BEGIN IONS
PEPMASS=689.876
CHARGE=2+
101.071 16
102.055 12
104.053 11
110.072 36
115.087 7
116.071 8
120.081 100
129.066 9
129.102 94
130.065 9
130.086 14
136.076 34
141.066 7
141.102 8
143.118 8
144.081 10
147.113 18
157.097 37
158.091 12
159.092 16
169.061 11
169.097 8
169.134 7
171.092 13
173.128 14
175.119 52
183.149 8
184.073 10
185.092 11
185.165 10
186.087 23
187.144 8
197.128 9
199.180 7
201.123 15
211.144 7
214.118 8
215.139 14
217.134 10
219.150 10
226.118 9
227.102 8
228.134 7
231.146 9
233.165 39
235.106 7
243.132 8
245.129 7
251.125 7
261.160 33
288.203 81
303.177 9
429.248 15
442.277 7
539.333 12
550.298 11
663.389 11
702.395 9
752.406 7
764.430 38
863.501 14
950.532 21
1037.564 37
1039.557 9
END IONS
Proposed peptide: GVGQSSVTIFDLR [high]
Formula: C60H99N17O20; Monoisotopic mass: 1377.7252 Da; Share of listed intensity explained: 61%; Taxon: Neurospora crassa; Neutral mass: 1377.737 Da
Annotated peaks:
- y1, 175.119
- y2, 288.203
- y4, 550.298
- y5, 663.389
- y6, 764.430
- y7, 863.501
- y8, 950.532
- y9, 1037.564
- b2, 157.097
- b3, 214.118
- y1-NH3, 158.091
- a2, 129.102
- internal VT-CO, 173.128
- internal GQ, 186.087
- internal TI-CO, 187.144
- internal TI-H2O, 197.128
- internal VT, 201.123
- internal TI, 215.139
- internal IF-CO, 233.165
- internal IF, 261.160
- imm Q, 101.071
- imm F, 120.081

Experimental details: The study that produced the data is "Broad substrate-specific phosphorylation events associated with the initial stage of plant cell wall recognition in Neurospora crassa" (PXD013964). Sample organism: Neurospora crassa. Conditions of this sample: strain: FGSC 2489; genotype: wild type; medium: Vogel's salts, pre-grown on 2% sucrose; treatment: glucomannodextrins; dose: 2 mM; time: 2 minute. Proteolytic enzyme: trypsin. These spectra were measured on Q Exactive.